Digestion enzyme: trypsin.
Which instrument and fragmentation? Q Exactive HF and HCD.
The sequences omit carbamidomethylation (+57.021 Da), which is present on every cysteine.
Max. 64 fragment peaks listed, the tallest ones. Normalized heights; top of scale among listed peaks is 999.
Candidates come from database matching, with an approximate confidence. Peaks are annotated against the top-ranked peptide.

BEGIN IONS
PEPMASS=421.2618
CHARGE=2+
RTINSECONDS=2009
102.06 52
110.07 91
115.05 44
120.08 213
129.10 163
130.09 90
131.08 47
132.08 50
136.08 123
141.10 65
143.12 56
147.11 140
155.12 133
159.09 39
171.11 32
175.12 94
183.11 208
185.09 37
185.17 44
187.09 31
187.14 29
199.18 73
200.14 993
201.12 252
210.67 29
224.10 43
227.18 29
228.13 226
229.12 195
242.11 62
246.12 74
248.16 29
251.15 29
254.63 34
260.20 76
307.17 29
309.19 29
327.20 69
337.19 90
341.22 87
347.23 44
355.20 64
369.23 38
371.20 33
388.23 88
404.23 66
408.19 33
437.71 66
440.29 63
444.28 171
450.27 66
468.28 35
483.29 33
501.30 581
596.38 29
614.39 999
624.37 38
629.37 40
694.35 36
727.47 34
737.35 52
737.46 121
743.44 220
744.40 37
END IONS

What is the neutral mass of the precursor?
840.509 Da, where the mass equals 2 times (m/z − 1.00728).

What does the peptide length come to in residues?
Residue count: 8.

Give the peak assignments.
147.11: y1; 260.20: y2; 347.23: y3; 444.28: y4; 501.30: y5; 614.39: y6; 727.47: y7; 228.13: b2; 341.22: b3; 129.10: y1-H2O; 130.09: y1-NH3; 483.29: y5-H2O; 596.38: y6-H2O; 200.14: a2; 143.12: internal LG-CO; 171.11: internal LG; 183.11: internal SL-H2O; 185.09: internal PS; 199.18: internal LL-CO; 201.12: internal SL; 224.10: internal GPS-H2O; 227.18: internal LL; 242.11: internal GPS; 355.20: internal LGPS

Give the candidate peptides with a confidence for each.
NLLGPSLK
Est. probability: 0.99

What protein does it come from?
Hemicentin-1-like (LOC116308725, A0A6P8J4T8, Actinia tenebrosa), residues 309 to 316.

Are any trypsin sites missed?
No, none.

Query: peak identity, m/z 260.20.
The peak at m/z 260.20 comes from y2, that is, the last 2 residues (LK), charge 1+.

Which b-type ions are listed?
b2 and b3.